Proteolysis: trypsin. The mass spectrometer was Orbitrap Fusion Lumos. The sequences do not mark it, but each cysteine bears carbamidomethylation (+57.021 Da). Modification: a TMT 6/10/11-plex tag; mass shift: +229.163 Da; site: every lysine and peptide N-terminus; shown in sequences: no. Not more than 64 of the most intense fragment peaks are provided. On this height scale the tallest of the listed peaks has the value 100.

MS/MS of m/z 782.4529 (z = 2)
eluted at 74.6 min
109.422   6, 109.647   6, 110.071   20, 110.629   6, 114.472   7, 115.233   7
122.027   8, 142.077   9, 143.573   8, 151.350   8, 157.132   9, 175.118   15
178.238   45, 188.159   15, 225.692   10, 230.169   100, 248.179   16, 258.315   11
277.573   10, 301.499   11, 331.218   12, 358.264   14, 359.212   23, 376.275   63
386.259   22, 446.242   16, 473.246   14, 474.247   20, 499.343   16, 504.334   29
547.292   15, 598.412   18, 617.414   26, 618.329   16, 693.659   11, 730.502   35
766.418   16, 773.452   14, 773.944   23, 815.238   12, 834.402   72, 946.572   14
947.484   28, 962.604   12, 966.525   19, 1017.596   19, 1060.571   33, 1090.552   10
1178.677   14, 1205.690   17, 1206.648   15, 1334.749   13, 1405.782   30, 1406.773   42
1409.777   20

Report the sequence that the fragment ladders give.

The precursor ion (m/z 782.4529, charge 2+) has a neutral mass of 1562.891 Da.

y ions, from the C-terminus, starting at water plus a proton (19.018):
y1 376.275: +357.257 = K(+229.16)
y2 504.334: +128.059 = Q
y3 617.414: +113.080 = L/I
y4 730.502: +113.088 = L/I
y6 946.572: +216.070 = a gap that fits D + T, or E + S (order open)
y? 1205.690: +259.118 = a gap that fits C(+57.02) + V, or M + Q (order open)
Mass difference, last y ion to MH+: 358.21 = E with the terminal +229.16

For the b series, read from the N-terminus and start from a proton (1.007):
b1 359.212: +358.205 = E with the terminal +229.16
b2 446.242: +87.030 = S
b3 547.292: +101.050 = T
b4 618.329: +71.037 = A
b6 834.402: +216.073 = a gap that fits D + T, or E + S (order open)
b7 947.484: +113.082 = L/I
b8 1060.571: +113.087 = L/I
From the last b ion to the whole peptide (MH+ - H2O): 485.32 = a gap that fits K(+229.16) + Q (order open)

These steps get as far as ESTA{216.073}LLQK, leaving the gaps open. L stands for leucine or isoleucine, which have the same mass.

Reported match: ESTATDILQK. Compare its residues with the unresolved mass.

TD accounts for the 216.073 gap (calc. 216.075).
The whole peptide comes to 1562.892 Da, against 1562.891 measured.

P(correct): 99%
Explained peaks:
  230.169 whole tag
  331.218 a1
  358.264 y1-H2O
  359.212 b1
  376.275 y1
  446.242 b2
  504.334 y2
  547.292 b3
  617.414 y3
  618.329 b4
  730.502 y4
  773.452 precursor-H2O 2+
  773.944 precursor-NH3 2+
  834.402 b6
  946.572 y6
  947.484 b7
  1060.571 b8
  1205.690 y9